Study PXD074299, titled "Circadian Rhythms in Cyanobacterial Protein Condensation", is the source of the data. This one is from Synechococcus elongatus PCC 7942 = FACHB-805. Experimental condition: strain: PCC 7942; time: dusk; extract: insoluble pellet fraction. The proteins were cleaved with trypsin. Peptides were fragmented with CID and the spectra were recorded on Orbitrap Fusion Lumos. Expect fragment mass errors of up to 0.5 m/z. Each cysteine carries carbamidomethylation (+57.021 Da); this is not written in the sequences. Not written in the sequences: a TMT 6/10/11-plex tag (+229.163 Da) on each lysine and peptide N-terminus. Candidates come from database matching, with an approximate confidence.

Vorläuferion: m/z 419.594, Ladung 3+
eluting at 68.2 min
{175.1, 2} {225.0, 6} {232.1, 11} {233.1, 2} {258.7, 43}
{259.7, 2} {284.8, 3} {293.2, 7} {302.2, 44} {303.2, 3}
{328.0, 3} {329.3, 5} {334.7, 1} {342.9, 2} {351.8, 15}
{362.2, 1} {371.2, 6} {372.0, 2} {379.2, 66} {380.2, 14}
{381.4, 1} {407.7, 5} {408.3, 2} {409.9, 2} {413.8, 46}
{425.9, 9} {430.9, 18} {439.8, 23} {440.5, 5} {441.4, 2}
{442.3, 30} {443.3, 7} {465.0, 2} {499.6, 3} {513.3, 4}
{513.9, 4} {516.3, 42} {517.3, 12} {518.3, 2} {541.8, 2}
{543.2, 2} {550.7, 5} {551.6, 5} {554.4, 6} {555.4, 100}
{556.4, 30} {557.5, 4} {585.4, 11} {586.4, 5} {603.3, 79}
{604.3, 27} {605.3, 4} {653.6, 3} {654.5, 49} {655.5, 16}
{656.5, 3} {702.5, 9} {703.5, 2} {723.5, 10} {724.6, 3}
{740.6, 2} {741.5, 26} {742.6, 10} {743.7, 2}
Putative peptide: VILVSHFGR
Est. probability: 0.99
Also possible: none close
Modifications: only the fixed ones | Matched intensity: 88% | Bonds covered: 7 of 8 | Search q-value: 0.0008 | Neutral mass: 1255.760 Da
Ions assigned: 232.1 = y2; 258.7 = y4^2; 302.2 = y5^2; 329.3 = b1; 351.8 = y6^2; 371.2 = b5^2; 379.2 = y3; 380.2 = y3+i; 413.8 = prec-H2O^3; 430.9 = b6-H2O^2; 439.8 = b6^2; 442.3 = b2; 443.3 = b2+i; 513.3 = b7^2; 516.3 = y4; 517.3 = y4+i; 555.4 = b3; 556.4 = b3+i; 585.4 = y5-H2O; 586.4 = y5-H2O+i; 603.3 = y5; 604.3 = y5+i; 654.5 = b4; 655.5 = b4+i; 702.5 = y6; 703.5 = y6+i; 723.5 = b5-H2O; 724.6 = b5-H2O+i; 741.5 = b5; 742.6 = b5+i